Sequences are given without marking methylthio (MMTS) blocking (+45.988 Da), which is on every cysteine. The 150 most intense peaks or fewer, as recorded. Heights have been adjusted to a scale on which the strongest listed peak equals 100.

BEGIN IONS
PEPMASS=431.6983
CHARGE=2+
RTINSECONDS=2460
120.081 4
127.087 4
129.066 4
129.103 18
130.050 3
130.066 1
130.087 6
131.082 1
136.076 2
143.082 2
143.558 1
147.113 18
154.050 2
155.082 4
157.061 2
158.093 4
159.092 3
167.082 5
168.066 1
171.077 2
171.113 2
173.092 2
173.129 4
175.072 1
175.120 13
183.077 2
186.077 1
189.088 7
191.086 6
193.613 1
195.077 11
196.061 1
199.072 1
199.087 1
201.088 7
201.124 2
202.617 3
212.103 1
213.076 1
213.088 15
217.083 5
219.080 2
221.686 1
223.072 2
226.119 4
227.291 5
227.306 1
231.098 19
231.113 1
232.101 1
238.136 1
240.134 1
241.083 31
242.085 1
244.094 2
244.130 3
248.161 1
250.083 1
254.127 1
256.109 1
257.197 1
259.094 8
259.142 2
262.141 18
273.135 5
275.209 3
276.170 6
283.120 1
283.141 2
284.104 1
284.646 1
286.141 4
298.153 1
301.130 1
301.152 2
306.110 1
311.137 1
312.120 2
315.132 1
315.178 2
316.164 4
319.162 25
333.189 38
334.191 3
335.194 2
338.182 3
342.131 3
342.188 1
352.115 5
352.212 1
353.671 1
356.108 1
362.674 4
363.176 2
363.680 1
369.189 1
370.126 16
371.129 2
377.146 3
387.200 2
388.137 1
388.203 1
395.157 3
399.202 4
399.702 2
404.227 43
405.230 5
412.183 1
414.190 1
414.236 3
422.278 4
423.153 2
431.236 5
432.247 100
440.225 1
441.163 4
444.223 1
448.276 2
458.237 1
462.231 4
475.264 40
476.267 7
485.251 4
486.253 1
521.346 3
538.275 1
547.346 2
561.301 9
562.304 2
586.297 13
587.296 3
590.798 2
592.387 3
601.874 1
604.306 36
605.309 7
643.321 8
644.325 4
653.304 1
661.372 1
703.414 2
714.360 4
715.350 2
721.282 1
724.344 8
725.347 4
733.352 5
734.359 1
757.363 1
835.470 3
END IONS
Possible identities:
1. EEEAAGTR [near certain, 99%]
Formula: C33H55N11O16
Stretches of unproven order: none
Explained peaks: int(AG) = 129.07; int(AA) = 143.08; y1-17 = 158.09; int(EA-28) = 173.09; y1 = 175.12; int(EA-18) = 183.08; y4-18(2+) = 193.61; int(EA) = 201.09; y4(2+) = 202.62; a2 = 231.10; a2 isotope = 232.10; y5(2+) = 238.14; b2-18 = 241.08; b2-18 isotope = 242.09; b2 = 259.09; y2-17 = 259.14; y2 = 276.17; int(AAGT) = 301.15; y3-18 = 315.18; y3-17 = 316.16; y3 = 333.19; y3 isotope = 334.19; y3 2nd isotope = 335.19; b3-18 = 370.13; b3-18 isotope = 371.13; y4-17 = 387.20; b3 = 388.14; y4-17 isotope = 388.20; y4 = 404.23; y4 isotope = 405.23; b4-18 = 441.16; y5-17 = 458.24; y5 = 475.26; y5 isotope = 476.27; y6-18 = 586.30; y6-18 isotope = 587.30; y6 = 604.31; y6 isotope = 605.31; y7 = 733.35; y7 isotope = 734.36

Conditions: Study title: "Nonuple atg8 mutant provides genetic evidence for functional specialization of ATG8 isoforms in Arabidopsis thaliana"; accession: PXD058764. Sample from Arabidopsis thaliana. The sample: strain: Col-0; material: seedlings, 7-day-old; extract: streptavidin pull-down of biotinylated proteins, on-bead trypsin digest. Cleaved with trypsin. The fragmentation method was HCD, and the measurements were made on Orbitrap Exploris 480.